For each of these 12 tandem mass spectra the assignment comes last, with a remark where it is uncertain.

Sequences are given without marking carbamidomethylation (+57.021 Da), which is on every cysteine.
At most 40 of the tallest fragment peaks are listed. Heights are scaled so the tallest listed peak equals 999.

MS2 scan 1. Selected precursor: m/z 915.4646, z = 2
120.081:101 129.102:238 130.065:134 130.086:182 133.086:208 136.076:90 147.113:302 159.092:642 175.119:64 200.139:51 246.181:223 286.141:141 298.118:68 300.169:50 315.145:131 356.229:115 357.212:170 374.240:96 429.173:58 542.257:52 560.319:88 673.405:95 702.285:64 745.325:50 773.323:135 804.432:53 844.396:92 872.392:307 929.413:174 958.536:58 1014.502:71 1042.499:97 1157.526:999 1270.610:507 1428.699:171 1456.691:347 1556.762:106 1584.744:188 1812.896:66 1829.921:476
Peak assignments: 147.113 y1 | 246.181 y2 | 374.240 y3 | 560.319 y4 | 673.405 y5 | 958.536 y8 | 429.173 b3 | 542.257 b4 | 702.285 b5 | 773.323 b6 | 872.392 b7 | 929.413 b8 | 1042.499 b9 | 1157.526 b10 | 1270.610 b11 | 1456.691 b12 | 1584.744 b13 | 129.102 y1-H2O | 130.086 y1-NH3 | 356.229 y3-H2O | 357.212 y3-NH3 | 745.325 a6 | 844.396 a7 | 1014.502 a9 | 1428.699 a12 | 1556.762 a13 | 1829.921 parent | 286.141 int GLD | 300.169 int LW | 315.145 int WQ | 159.092 imm W
What it could be:
1) (fo)-RDELCAVGLDLWQVK (toss-up, 60%)
2) other (toss-up, 40%)

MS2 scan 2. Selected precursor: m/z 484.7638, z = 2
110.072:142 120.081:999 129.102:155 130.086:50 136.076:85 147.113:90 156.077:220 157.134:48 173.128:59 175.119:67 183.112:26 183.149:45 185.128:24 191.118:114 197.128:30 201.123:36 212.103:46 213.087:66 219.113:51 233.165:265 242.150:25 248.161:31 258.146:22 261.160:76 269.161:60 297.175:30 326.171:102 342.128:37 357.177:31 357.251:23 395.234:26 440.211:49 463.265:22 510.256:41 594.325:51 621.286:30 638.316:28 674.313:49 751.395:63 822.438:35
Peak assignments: 156.077 y1 | 269.161 y2 | 594.325 y5 | 261.160 b2 | 233.165 a2 | 212.103 int NP | 213.087 int PD | 326.171 int PDL | 440.211 int LNPD | 110.072 imm H | 120.081 imm F
What it could be:
1) FLNPDLLH (toss-up, 50%)
2) other (toss-up, 50%)

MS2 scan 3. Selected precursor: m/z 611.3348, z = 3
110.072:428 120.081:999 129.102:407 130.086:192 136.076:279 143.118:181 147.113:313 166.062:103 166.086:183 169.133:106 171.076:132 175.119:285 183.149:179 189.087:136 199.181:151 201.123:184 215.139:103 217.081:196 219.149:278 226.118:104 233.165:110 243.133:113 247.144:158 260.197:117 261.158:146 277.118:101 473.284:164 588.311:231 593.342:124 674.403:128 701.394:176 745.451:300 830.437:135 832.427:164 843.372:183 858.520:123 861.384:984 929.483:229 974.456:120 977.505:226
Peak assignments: 147.113 y1 | 260.197 y2 | 674.403 y6 | 745.451 y7 | 858.520 y8 | 166.062 b1 | 861.384 b8 | 974.456 b9 | 129.102 y1-H2O | 130.086 y1-NH3 | 843.372 b8-H2O | 110.072 imm H
What it could be:
1) (fo)-HVAHTTADIIATAELLK (long shot, 35%)
2) other (likely, 65%)

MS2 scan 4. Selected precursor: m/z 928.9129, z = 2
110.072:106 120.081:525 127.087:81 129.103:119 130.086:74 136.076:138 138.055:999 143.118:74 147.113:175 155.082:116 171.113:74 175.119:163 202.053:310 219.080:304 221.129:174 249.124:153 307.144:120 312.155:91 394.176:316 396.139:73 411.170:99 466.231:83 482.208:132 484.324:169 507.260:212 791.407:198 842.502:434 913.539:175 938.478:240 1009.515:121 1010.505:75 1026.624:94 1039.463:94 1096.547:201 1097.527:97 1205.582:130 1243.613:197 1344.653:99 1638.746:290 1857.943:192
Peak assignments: 147.113 y1 | 307.144 y2 | 394.176 y3 | 507.260 y4 | 791.407 y7 | 938.478 y8 | 1009.515 y9 | 1096.547 y10 | 1243.613 y11 | 1344.653 y12 | 129.103 y1-H2O | 130.086 y1-NH3 | 120.081 imm F | 136.076 imm Y
What it could be:
1) AM(diox)YDTFSAFGNILSCK (likely, 80%)
2) other (long shot, 20%)

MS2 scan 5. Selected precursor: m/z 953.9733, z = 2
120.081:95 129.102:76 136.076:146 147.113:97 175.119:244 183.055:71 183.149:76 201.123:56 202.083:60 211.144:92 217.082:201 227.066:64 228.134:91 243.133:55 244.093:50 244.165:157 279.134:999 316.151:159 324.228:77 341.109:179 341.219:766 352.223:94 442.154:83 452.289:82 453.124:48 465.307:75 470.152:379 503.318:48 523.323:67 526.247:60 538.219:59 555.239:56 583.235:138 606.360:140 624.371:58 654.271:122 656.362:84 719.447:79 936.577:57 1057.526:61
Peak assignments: 279.134 y2 | 217.082 b2 | 316.151 b3 | 656.362 b6 | 526.247 b5-NH3 | 341.219 int LNL | 136.076 imm Y
What it could be:
1) SEVLNLLESAGLSNSNPY (toss-up, 60%)
2) other (toss-up, 40%)

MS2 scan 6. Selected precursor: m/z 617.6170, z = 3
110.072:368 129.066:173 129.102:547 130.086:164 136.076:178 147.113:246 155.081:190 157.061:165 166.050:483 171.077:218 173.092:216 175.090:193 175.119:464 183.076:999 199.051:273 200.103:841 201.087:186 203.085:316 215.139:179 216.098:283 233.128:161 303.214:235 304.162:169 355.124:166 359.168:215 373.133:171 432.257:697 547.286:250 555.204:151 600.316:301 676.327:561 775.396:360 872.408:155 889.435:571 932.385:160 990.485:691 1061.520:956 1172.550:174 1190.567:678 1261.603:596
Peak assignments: 147.113 y1 | 303.214 y2 | 432.257 y3 | 547.286 y4 | 676.327 y5 | 775.396 y6 | 889.435 y7 | 990.485 y8 | 1061.520 y9 | 1190.567 y10 | 1261.603 y11 | 200.103 b2 | 129.102 y1-H2O | 130.086 y1-NH3 | 872.408 y7-NH3 | 1172.550 y10-H2O | 183.076 b2-NH3 | 155.081 int TA-H2O | 173.092 int TA | 201.087 int AE | 216.098 int TN
What it could be:
1) AQN(deam)SSTAEATNVEDERK (very likely, 90%)
Mods: deamidation on N3
Intensity explained: 68%

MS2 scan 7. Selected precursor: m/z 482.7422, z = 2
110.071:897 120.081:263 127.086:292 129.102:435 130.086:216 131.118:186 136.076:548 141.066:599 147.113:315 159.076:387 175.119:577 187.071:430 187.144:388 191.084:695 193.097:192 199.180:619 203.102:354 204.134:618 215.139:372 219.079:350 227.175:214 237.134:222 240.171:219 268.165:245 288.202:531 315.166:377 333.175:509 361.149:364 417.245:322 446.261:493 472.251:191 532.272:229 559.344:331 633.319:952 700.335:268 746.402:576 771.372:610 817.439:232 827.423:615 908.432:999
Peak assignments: 175.119 y1 | 288.202 y2 | 417.245 y3 | 532.272 y4 | 633.319 y5 | 746.402 y6 | 817.439 y7 | 219.079 b2 | 268.165 b3-CH4SO | 191.084 a2
What it could be:
1) M(ox)AITDELR (near certain, 99%)
Mods: oxidation on M1
Intensity explained: 27%
Peptide ends: one end was not made by the enzyme

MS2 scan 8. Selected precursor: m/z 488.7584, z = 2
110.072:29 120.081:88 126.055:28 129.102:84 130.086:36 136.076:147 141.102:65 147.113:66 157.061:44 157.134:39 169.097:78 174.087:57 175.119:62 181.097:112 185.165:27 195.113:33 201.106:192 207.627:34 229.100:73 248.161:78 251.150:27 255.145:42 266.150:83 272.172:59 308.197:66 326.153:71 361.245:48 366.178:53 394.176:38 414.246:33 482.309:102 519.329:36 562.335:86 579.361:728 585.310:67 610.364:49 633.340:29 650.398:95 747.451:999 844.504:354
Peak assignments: nothing assigned
What it could be: unknown

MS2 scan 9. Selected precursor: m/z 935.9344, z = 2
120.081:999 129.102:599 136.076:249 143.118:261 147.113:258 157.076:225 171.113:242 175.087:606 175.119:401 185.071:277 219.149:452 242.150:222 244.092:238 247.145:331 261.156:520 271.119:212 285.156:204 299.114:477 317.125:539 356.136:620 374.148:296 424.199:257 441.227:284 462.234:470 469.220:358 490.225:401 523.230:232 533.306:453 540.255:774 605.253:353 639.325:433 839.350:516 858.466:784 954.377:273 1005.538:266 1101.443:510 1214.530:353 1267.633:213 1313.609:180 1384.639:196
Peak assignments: 147.113 y1 | 261.156 y2 | 490.225 y4 | 605.253 y5 | 839.350 y7 | 954.377 y8 | 1101.443 y9 | 1214.530 y10 | 1313.609 y11 | 1384.639 y12 | 317.125 b2 | 374.148 b3 | 129.102 y1-H2O | 299.114 b2-H2O | 356.136 b3-H2O | 469.220 b4-H2O | 540.255 b5-H2O | 639.325 b6-H2O | 175.087 a1 | 143.118 int GL-CO | 171.113 int GL | 242.150 int GLA | 285.156 int NGL | 120.081 imm F
What it could be:
1) W(ox)NGLAVIFDSFDNDNK (likely, 75%)
2) other (long shot, 25%)

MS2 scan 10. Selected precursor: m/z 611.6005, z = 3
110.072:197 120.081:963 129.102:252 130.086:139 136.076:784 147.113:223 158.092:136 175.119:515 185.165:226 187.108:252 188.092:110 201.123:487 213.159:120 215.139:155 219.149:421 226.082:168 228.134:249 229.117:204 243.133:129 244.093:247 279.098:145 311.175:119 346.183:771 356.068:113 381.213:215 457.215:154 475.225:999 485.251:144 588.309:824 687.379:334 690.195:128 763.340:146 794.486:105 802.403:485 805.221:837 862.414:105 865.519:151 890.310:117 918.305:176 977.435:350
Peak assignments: 175.119 y1 | 346.183 y3 | 475.225 y4 | 588.309 y5 | 687.379 y6 | 802.403 y7 | 279.098 b2 | 690.195 b6 | 805.221 b7 | 918.305 b8 | 158.092 y1-NH3 | 457.215 y4-H2O | 890.310 a8 | 185.165 int VI-CO | 201.123 int DL-CO | 213.159 int VI | 215.139 int IE-CO | 229.117 int DL | 243.133 int IE | 136.076 imm Y
What it could be:
1) YDANSDDLIDVIEGNR and an aluminium ion in place of three protons (+23.958 Da), position not fixed by the fragments (very likely, 90%)

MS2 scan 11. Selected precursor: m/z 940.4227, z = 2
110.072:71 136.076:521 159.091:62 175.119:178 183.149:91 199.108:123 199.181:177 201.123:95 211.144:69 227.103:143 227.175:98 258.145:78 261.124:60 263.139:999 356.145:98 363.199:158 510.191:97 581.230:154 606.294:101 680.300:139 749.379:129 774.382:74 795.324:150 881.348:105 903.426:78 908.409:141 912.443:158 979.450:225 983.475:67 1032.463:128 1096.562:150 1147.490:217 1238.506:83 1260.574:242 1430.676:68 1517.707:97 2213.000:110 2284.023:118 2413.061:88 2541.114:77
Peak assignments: 606.294 y5 | 881.348 y7 | 1238.506 y10 | 227.175 b2 | 258.145 y2-H2O | 199.181 a2 | 159.091 imm W
What it could be:
1) ILNDWDEICDGCIEK (likely, 80%)
2) other (long shot, 20%)

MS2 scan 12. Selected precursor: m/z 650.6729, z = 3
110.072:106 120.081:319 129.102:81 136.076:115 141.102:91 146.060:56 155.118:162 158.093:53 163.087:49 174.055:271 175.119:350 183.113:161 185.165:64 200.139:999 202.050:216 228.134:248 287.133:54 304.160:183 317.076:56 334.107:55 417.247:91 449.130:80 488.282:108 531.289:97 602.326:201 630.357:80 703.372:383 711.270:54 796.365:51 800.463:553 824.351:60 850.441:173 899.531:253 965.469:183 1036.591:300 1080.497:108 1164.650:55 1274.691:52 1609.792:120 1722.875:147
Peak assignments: 175.119 y1 | 304.160 y2 | 531.289 y4 | 630.357 y5 | 800.463 y7 | 899.531 y8 | 1036.591 y9 | 1164.650 y10 | 1609.792 y14 | 1722.875 y15 | 228.134 b2 | 158.093 y1-NH3 | 287.133 y2-NH3 | 1274.691 y11-H2O | 200.139 a2 | 110.072 imm H
What it could be:
1) NILSN(deam)DQQHVGLVLNER (very likely, 95%)
Mods: deamidation on N5
Intensity explained: 53%

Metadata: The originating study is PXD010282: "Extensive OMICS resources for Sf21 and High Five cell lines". Species in the dataset: Spodoptera frugiperda and Trichoplusia ni. Protease used: trypsin. These are deconvoluted peaks, so an ion of higher charge, the precursor included, can appear at its 1+ m/z.